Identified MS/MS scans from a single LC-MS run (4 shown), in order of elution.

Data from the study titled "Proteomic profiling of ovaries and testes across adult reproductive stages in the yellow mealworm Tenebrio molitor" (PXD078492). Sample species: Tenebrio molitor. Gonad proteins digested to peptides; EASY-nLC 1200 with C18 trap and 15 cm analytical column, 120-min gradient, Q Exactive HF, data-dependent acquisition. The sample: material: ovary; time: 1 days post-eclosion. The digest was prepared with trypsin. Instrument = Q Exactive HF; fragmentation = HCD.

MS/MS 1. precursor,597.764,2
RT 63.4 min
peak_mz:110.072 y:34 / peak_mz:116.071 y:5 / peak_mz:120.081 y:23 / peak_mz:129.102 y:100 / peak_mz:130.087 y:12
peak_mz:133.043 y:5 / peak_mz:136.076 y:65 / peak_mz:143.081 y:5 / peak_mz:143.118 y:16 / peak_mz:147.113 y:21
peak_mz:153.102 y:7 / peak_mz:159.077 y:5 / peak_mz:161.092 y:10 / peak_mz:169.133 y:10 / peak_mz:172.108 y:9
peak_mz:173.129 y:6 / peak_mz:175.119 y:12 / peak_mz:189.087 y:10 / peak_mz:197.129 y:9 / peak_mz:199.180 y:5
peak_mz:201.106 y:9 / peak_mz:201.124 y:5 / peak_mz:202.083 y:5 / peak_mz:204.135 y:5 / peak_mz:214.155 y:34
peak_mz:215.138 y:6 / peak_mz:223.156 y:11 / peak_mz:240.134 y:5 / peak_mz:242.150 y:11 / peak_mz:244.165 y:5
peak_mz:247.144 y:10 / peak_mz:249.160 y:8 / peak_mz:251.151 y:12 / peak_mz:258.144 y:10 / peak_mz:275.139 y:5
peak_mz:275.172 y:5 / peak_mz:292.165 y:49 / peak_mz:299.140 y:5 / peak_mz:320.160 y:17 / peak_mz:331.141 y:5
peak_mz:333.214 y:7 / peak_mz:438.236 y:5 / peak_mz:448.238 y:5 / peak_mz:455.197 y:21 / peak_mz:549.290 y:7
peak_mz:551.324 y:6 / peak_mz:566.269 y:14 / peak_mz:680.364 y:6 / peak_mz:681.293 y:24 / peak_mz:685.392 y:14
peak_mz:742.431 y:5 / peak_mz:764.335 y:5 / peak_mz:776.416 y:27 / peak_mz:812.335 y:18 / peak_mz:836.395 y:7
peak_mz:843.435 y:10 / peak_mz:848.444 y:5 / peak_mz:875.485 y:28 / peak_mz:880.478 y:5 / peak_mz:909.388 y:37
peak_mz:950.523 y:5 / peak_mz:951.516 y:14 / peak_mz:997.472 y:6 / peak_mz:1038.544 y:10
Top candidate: N[Deamidated]GIPMDYNGGR
Reliability: highly likely, 95%
Peak annotations:
peak_mz:110.072 y:34 id:unknown / peak_mz:116.071 y:5 id:unknown / peak_mz:120.081 y:23 id:unknown / peak_mz:129.102 y:100 id:unknown / peak_mz:130.087 y:12 id:unknown
peak_mz:133.043 y:5 id:unknown / peak_mz:136.076 y:65 id:imm. Y / peak_mz:143.081 y:5 id:unknown / peak_mz:143.118 y:16 id:unknown / peak_mz:147.113 y:21 id:unknown
peak_mz:153.102 y:7 id:unknown / peak_mz:159.077 y:5 id:unknown / peak_mz:161.092 y:10 id:unknown / peak_mz:169.133 y:10 id:unknown / peak_mz:172.108 y:9 id:unknown
peak_mz:173.129 y:6 id:unknown / peak_mz:175.119 y:12 id:y1 / peak_mz:189.087 y:10 id:unknown / peak_mz:197.129 y:9 id:unknown / peak_mz:199.180 y:5 id:unknown
peak_mz:201.106 y:9 id:unknown / peak_mz:201.124 y:5 id:unknown / peak_mz:202.083 y:5 id:unknown / peak_mz:204.135 y:5 id:unknown / peak_mz:214.155 y:34 id:unknown
peak_mz:215.138 y:6 id:unknown / peak_mz:223.156 y:11 id:unknown / peak_mz:240.134 y:5 id:unknown / peak_mz:242.150 y:11 id:unknown / peak_mz:244.165 y:5 id:unknown
peak_mz:247.144 y:10 id:unknown / peak_mz:249.160 y:8 id:unknown / peak_mz:251.151 y:12 id:unknown / peak_mz:258.144 y:10 id:a3 / peak_mz:275.139 y:5 id:unknown
peak_mz:275.172 y:5 id:unknown / peak_mz:292.165 y:49 id:unknown / peak_mz:299.140 y:5 id:unknown / peak_mz:320.160 y:17 id:unknown / peak_mz:331.141 y:5 id:unknown
peak_mz:333.214 y:7 id:unknown / peak_mz:438.236 y:5 id:unknown / peak_mz:448.238 y:5 id:unknown / peak_mz:455.197 y:21 id:y8^2 / peak_mz:549.290 y:7 id:unknown
peak_mz:551.324 y:6 id:unknown / peak_mz:566.269 y:14 id:y5 / peak_mz:680.364 y:6 id:unknown / peak_mz:681.293 y:24 id:y6 / peak_mz:685.392 y:14 id:unknown
peak_mz:742.431 y:5 id:unknown / peak_mz:764.335 y:5 id:unknown / peak_mz:776.416 y:27 id:unknown / peak_mz:812.335 y:18 id:y7 / peak_mz:836.395 y:7 id:unknown
peak_mz:843.435 y:10 id:unknown / peak_mz:848.444 y:5 id:unknown / peak_mz:875.485 y:28 id:unknown / peak_mz:880.478 y:5 id:unknown / peak_mz:909.388 y:37 id:y8
peak_mz:950.523 y:5 id:unknown / peak_mz:951.516 y:14 id:unknown / peak_mz:997.472 y:6 id:unknown / peak_mz:1038.544 y:10 id:unknown

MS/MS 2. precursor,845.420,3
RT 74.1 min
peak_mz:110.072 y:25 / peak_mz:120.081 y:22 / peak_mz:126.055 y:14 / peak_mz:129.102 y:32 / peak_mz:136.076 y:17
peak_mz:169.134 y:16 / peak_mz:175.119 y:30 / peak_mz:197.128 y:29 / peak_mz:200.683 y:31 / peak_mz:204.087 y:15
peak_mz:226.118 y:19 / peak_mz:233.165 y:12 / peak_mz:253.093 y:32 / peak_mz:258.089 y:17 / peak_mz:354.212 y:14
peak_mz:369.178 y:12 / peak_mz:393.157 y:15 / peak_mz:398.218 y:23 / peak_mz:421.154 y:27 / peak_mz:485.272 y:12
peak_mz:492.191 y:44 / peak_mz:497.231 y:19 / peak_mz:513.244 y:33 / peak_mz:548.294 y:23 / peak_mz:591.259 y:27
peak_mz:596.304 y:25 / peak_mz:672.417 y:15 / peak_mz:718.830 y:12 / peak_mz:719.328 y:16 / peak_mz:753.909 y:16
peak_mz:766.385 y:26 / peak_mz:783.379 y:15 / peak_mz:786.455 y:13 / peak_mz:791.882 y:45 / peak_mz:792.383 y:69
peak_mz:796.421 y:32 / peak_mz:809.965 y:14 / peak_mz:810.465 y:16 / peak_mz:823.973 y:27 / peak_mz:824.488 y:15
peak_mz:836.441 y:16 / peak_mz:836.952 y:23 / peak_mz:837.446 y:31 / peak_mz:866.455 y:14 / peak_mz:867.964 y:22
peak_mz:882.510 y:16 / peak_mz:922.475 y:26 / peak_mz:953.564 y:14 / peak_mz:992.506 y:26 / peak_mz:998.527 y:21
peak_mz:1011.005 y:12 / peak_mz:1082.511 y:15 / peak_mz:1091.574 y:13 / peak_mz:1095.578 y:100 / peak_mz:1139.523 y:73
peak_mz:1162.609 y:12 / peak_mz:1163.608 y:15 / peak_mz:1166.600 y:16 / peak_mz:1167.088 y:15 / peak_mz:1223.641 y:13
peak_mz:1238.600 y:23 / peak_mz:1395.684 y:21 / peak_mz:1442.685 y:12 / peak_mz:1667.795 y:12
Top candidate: FLHDPKQPQGFVGC[Carbamidomethyl]GVNSNIYR via the M+1 peak
Reliability: highly likely, 90%
Peak annotations:
peak_mz:110.072 y:25 id:imm. H / peak_mz:120.081 y:22 id:imm. F / peak_mz:126.055 y:14 id:unknown / peak_mz:129.102 y:32 id:unknown / peak_mz:136.076 y:17 id:imm. Y
peak_mz:169.134 y:16 id:unknown / peak_mz:175.119 y:30 id:y1 / peak_mz:197.128 y:29 id:unknown / peak_mz:200.683 y:31 id:unknown / peak_mz:204.087 y:15 id:unknown
peak_mz:226.118 y:19 id:unknown / peak_mz:233.165 y:12 id:a2 / peak_mz:253.093 y:32 id:unknown / peak_mz:258.089 y:17 id:unknown / peak_mz:354.212 y:14 id:int(PKQ)
peak_mz:369.178 y:12 id:unknown / peak_mz:393.157 y:15 id:unknown / peak_mz:398.218 y:23 id:b3 / peak_mz:421.154 y:27 id:unknown / peak_mz:485.272 y:12 id:unknown
peak_mz:492.191 y:44 id:unknown / peak_mz:497.231 y:19 id:unknown / peak_mz:513.244 y:33 id:b4 / peak_mz:548.294 y:23 id:unknown / peak_mz:591.259 y:27 id:unknown
peak_mz:596.304 y:25 id:unknown / peak_mz:672.417 y:15 id:unknown / peak_mz:718.830 y:12 id:unknown / peak_mz:719.328 y:16 id:unknown / peak_mz:753.909 y:16 id:unknown
peak_mz:766.385 y:26 id:y6 / peak_mz:783.379 y:15 id:unknown / peak_mz:786.455 y:13 id:unknown / peak_mz:791.882 y:45 id:unknown / peak_mz:792.383 y:69 id:unknown
peak_mz:796.421 y:32 id:unknown / peak_mz:809.965 y:14 id:unknown / peak_mz:810.465 y:16 id:unknown / peak_mz:823.973 y:27 id:unknown / peak_mz:824.488 y:15 id:unknown
peak_mz:836.441 y:16 id:unknown / peak_mz:836.952 y:23 id:unknown / peak_mz:837.446 y:31 id:unknown / peak_mz:866.455 y:14 id:b7 / peak_mz:867.964 y:22 id:unknown
peak_mz:882.510 y:16 id:unknown / peak_mz:922.475 y:26 id:y8 / peak_mz:953.564 y:14 id:unknown / peak_mz:992.506 y:26 id:unknown / peak_mz:998.527 y:21 id:unknown
peak_mz:1011.005 y:12 id:y18^2 / peak_mz:1082.511 y:15 id:y9 / peak_mz:1091.574 y:13 id:unknown / peak_mz:1095.578 y:100 id:unknown / peak_mz:1139.523 y:73 id:y10
peak_mz:1162.609 y:12 id:unknown / peak_mz:1163.608 y:15 id:unknown / peak_mz:1166.600 y:16 id:unknown / peak_mz:1167.088 y:15 id:unknown / peak_mz:1223.641 y:13 id:unknown
peak_mz:1238.600 y:23 id:y11 / peak_mz:1395.684 y:21 id:unknown / peak_mz:1442.685 y:12 id:y13 / peak_mz:1667.795 y:12 id:y15

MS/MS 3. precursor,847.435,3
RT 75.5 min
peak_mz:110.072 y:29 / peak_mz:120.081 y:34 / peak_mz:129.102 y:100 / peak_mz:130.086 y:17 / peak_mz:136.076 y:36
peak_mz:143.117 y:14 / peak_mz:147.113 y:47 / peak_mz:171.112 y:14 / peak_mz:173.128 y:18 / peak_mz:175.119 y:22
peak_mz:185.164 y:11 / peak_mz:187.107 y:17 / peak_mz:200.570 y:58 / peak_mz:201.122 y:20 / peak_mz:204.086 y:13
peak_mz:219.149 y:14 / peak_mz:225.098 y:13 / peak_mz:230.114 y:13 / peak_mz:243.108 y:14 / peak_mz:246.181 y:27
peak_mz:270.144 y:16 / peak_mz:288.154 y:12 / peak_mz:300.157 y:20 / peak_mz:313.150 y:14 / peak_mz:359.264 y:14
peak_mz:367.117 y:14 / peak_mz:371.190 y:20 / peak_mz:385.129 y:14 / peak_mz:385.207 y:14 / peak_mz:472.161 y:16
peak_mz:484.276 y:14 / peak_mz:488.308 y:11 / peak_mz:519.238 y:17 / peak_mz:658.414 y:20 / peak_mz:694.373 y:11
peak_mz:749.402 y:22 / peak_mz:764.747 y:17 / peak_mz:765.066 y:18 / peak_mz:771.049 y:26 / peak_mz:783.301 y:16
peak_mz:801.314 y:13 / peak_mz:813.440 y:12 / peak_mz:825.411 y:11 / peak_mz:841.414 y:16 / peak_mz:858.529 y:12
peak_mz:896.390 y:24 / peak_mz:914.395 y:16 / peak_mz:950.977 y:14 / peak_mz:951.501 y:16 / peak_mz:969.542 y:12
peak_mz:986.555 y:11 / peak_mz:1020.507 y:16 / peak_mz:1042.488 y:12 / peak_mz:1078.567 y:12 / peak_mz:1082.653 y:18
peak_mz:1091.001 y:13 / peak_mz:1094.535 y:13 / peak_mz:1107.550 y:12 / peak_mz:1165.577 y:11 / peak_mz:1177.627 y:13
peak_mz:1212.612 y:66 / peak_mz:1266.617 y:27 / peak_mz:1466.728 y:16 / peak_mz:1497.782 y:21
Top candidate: C[Carbamidomethyl]SHSLDTIKPANNDQSIGIEIVK via the M+1 peak
Reliability: almost certain, 99%
Peak annotations:
peak_mz:110.072 y:29 id:imm. H / peak_mz:120.081 y:34 id:unknown / peak_mz:129.102 y:100 id:y1-H2O / peak_mz:130.086 y:17 id:y1-NH3 / peak_mz:136.076 y:36 id:unknown
peak_mz:143.117 y:14 id:unknown / peak_mz:147.113 y:47 id:y1 / peak_mz:171.112 y:14 id:unknown / peak_mz:173.128 y:18 id:unknown / peak_mz:175.119 y:22 id:unknown
peak_mz:185.164 y:11 id:unknown / peak_mz:187.107 y:17 id:unknown / peak_mz:200.570 y:58 id:unknown / peak_mz:201.122 y:20 id:unknown / peak_mz:204.086 y:13 id:unknown
peak_mz:219.149 y:14 id:unknown / peak_mz:225.098 y:13 id:unknown / peak_mz:230.114 y:13 id:unknown / peak_mz:243.108 y:14 id:unknown / peak_mz:246.181 y:27 id:y2
peak_mz:270.144 y:16 id:unknown / peak_mz:288.154 y:12 id:unknown / peak_mz:300.157 y:20 id:int(GIE) / peak_mz:313.150 y:14 id:unknown / peak_mz:359.264 y:14 id:y3
peak_mz:367.117 y:14 id:b3-H2O / peak_mz:371.190 y:20 id:unknown / peak_mz:385.129 y:14 id:b3 / peak_mz:385.207 y:14 id:unknown / peak_mz:472.161 y:16 id:b4
peak_mz:484.276 y:14 id:unknown / peak_mz:488.308 y:11 id:y4 / peak_mz:519.238 y:17 id:unknown / peak_mz:658.414 y:20 id:y6 / peak_mz:694.373 y:11 id:unknown
peak_mz:749.402 y:22 id:y14^2 / peak_mz:764.747 y:17 id:y21^3 / peak_mz:765.066 y:18 id:unknown / peak_mz:771.049 y:26 id:unknown / peak_mz:783.301 y:16 id:b7-H2O
peak_mz:801.314 y:13 id:b7 / peak_mz:813.440 y:12 id:y15^2 / peak_mz:825.411 y:11 id:unknown / peak_mz:841.414 y:16 id:parent-NH3^3 / peak_mz:858.529 y:12 id:y8
peak_mz:896.390 y:24 id:b8-H2O / peak_mz:914.395 y:16 id:b8 / peak_mz:950.977 y:14 id:unknown / peak_mz:951.501 y:16 id:unknown / peak_mz:969.542 y:12 id:unknown
peak_mz:986.555 y:11 id:unknown / peak_mz:1020.507 y:16 id:unknown / peak_mz:1042.488 y:12 id:b9 / peak_mz:1078.567 y:12 id:unknown / peak_mz:1082.653 y:18 id:unknown
peak_mz:1091.001 y:13 id:b20^2 / peak_mz:1094.535 y:13 id:unknown / peak_mz:1107.550 y:12 id:unknown / peak_mz:1165.577 y:11 id:unknown / peak_mz:1177.627 y:13 id:unknown
peak_mz:1212.612 y:66 id:unknown / peak_mz:1266.617 y:27 id:unknown / peak_mz:1466.728 y:16 id:unknown / peak_mz:1497.782 y:21 id:y14

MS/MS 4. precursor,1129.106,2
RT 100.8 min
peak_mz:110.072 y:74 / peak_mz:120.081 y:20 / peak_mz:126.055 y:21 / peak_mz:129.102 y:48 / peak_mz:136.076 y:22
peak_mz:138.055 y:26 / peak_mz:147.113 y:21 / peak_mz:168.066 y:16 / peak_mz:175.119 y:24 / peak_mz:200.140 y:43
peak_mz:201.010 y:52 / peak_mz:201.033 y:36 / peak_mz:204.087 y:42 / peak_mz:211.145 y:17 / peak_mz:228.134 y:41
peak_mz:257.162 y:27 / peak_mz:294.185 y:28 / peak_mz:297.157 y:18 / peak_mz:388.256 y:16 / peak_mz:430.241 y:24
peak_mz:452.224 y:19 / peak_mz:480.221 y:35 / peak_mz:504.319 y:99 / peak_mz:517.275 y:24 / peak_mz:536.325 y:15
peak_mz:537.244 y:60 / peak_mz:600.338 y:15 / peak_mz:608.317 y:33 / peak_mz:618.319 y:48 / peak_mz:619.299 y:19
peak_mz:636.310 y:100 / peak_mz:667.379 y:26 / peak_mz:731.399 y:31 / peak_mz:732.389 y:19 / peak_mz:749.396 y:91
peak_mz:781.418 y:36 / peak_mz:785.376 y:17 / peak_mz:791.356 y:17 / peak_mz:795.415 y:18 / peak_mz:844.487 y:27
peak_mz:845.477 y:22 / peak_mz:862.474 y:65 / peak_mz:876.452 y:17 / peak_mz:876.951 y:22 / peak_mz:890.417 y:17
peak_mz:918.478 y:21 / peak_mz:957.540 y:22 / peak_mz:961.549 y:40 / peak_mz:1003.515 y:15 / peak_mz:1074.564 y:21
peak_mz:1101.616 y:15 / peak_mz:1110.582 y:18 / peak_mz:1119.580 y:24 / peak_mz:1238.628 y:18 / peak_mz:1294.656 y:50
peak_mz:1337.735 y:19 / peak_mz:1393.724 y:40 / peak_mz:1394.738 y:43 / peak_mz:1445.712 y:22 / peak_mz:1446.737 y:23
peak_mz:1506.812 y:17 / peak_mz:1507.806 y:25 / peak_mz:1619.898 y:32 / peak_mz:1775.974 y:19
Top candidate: NLDHGVLIVGYGVHNYPLFK via the M+2 peak
Reliability: almost certain, 99%
Peak annotations:
peak_mz:110.072 y:74 id:imm. H / peak_mz:120.081 y:20 id:imm. F / peak_mz:126.055 y:21 id:unknown / peak_mz:129.102 y:48 id:y1-H2O / peak_mz:136.076 y:22 id:imm. Y
peak_mz:138.055 y:26 id:unknown / peak_mz:147.113 y:21 id:y1 / peak_mz:168.066 y:16 id:unknown / peak_mz:175.119 y:24 id:unknown / peak_mz:200.140 y:43 id:a2
peak_mz:201.010 y:52 id:unknown / peak_mz:201.033 y:36 id:unknown / peak_mz:204.087 y:42 id:unknown / peak_mz:211.145 y:17 id:int(PL) / peak_mz:228.134 y:41 id:b2
peak_mz:257.162 y:27 id:unknown / peak_mz:294.185 y:28 id:y2 / peak_mz:297.157 y:18 id:unknown / peak_mz:388.256 y:16 id:unknown / peak_mz:430.241 y:24 id:unknown
peak_mz:452.224 y:19 id:a4 / peak_mz:480.221 y:35 id:b4 / peak_mz:504.319 y:99 id:y4 / peak_mz:517.275 y:24 id:unknown / peak_mz:536.325 y:15 id:unknown
peak_mz:537.244 y:60 id:b5 / peak_mz:600.338 y:15 id:unknown / peak_mz:608.317 y:33 id:a6 / peak_mz:618.319 y:48 id:unknown / peak_mz:619.299 y:19 id:unknown
peak_mz:636.310 y:100 id:b6 / peak_mz:667.379 y:26 id:y5 / peak_mz:731.399 y:31 id:unknown / peak_mz:732.389 y:19 id:unknown / peak_mz:749.396 y:91 id:b7
peak_mz:781.418 y:36 id:y6 / peak_mz:785.376 y:17 id:unknown / peak_mz:791.356 y:17 id:unknown / peak_mz:795.415 y:18 id:unknown / peak_mz:844.487 y:27 id:unknown
peak_mz:845.477 y:22 id:unknown / peak_mz:862.474 y:65 id:b8 / peak_mz:876.452 y:17 id:b16^2 / peak_mz:876.951 y:22 id:b16^2+i / peak_mz:890.417 y:17 id:unknown
peak_mz:918.478 y:21 id:y7 / peak_mz:957.540 y:22 id:unknown / peak_mz:961.549 y:40 id:b9 / peak_mz:1003.515 y:15 id:unknown / peak_mz:1074.564 y:21 id:y9
peak_mz:1101.616 y:15 id:unknown / peak_mz:1110.582 y:18 id:unknown / peak_mz:1119.580 y:24 id:parent-NH3^2 / peak_mz:1238.628 y:18 id:unknown / peak_mz:1294.656 y:50 id:y11
peak_mz:1337.735 y:19 id:b13 / peak_mz:1393.724 y:40 id:y12 / peak_mz:1394.738 y:43 id:y12+i / peak_mz:1445.712 y:22 id:unknown / peak_mz:1446.737 y:23 id:unknown
peak_mz:1506.812 y:17 id:y13 / peak_mz:1507.806 y:25 id:y13+i / peak_mz:1619.898 y:32 id:y14 / peak_mz:1775.974 y:19 id:y16